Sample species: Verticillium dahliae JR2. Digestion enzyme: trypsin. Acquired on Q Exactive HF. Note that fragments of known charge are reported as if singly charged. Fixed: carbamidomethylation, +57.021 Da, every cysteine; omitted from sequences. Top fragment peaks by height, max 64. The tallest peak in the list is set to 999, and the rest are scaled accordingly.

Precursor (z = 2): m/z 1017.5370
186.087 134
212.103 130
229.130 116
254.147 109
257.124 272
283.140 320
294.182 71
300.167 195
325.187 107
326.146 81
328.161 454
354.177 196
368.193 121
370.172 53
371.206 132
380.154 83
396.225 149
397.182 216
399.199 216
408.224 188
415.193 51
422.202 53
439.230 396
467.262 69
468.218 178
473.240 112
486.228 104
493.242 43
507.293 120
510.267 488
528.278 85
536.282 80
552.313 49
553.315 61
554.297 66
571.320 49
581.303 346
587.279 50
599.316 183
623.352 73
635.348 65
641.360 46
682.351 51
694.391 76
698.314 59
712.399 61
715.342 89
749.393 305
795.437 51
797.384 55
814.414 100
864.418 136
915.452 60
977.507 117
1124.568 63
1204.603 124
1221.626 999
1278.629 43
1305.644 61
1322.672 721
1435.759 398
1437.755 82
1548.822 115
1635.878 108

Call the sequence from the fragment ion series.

The neutral mass is 2033.059 Da for the 2+ precursor at m/z 1017.5370.

Start at 19.018 (water plus a proton) and follow the y series from the C-terminus:
y2 294.182: +275.164 = a gap that may be F + K (this step gives no order)
y3 408.224: +114.042 = N
y4 507.293: +99.069 = V
y5 635.348: +128.055 = Q
y6 749.393: +114.045 = N
y7 864.418: +115.025 = D
y8 977.507: +113.089 = L/I
y9 1124.568: +147.061 = F
y10 1221.626: +97.058 = P
y11 1322.672: +101.046 = T
y12 1435.759: +113.087 = L/I
y14 1635.878: +200.119 = a gap that may be L/I + S, or T + V (this step gives no order)
Last y -> MH+ (whole peptide): 398.19 = an open gap

b ladder (N-terminus first), start = proton (1.007):
b ion 186.087: +185.080 = a gap that may be A + N, or G + Q (this step gives no order)
b ion 257.124: +71.037 = A
b ion 328.161: +71.037 = A
b ion 399.199: +71.038 = A
b ion 486.228: +87.029 = S
b ion 599.316: +113.088 = L/I
b ion 712.399: +113.083 = L/I

Partial sequence: {185.080}AAASLLTPFLDNQVN{275.164}. Read L as L or I.

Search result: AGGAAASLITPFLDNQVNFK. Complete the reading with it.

185.080 Da is AGG, whose residues add up to 185.080.
275.164 Da is FK, whose residues add up to 275.163.
The whole peptide comes to 2033.058 Da, against 2033.059 measured.

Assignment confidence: 0.99
Ions assigned:
| m/z | ion |
|---|---|
| 294.182 | y2 |
| 408.224 | y3 |
| 507.293 | y4 |
| 635.348 | y5 |
| 749.393 | y6 |
| 864.418 | y7 |
| 977.507 | y8 |
| 1124.568 | y9 |
| 1221.626 | y10 |
| 1322.672 | y11 |
| 1435.759 | y12 |
| 1548.822 | y13 |
| 1635.878 | y14 |
| 186.087 | b3 |
| 257.124 | b4 |
| 328.161 | b5 |
| 399.199 | b6 |
| 486.228 | b7 |
| 599.316 | b8 |
| 712.399 | b9 |
| 1204.603 | y10-NH3 |
| 1305.644 | y11-NH3 |
| 468.218 | b7-H2O |
| 581.303 | b8-H2O |
| 694.391 | b9-H2O |
| 795.437 | b10-H2O |
| 229.130 | a4 |
| 300.167 | a5 |
| 371.206 | a6 |
| 571.320 | a8 |
| 473.240 | int PFLD |
| 587.279 | int PFLDN |
| 715.342 | int PFLDNQ |